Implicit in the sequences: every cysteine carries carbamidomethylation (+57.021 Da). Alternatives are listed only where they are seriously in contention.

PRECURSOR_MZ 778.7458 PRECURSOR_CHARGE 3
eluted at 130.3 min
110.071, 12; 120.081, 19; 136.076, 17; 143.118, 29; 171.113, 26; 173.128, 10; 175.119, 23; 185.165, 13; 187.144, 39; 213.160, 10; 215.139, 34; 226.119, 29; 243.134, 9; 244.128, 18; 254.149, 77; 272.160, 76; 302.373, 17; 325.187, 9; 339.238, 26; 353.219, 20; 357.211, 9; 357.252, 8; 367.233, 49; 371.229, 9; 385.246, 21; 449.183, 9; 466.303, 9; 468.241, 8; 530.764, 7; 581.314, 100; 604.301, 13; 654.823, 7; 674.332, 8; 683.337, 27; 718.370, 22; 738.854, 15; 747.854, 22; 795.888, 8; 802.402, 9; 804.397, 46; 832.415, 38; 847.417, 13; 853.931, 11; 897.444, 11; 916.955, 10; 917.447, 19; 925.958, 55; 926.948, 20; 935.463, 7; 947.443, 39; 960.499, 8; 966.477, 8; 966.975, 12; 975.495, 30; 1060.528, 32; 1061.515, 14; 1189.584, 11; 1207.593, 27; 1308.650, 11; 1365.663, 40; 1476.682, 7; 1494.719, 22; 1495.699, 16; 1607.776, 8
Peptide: no peptide assigned
Observed mass: 2333.216 Da

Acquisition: Species in the dataset: Mus musculus and Rattus norvegicus. Recorded for this sample: material: brain membrane fraction; treatment: none (input membranes); method: Q Exactive HF-X, HCD top25. The protease here was trypsin. For these spectra the fragmentation method was HCD.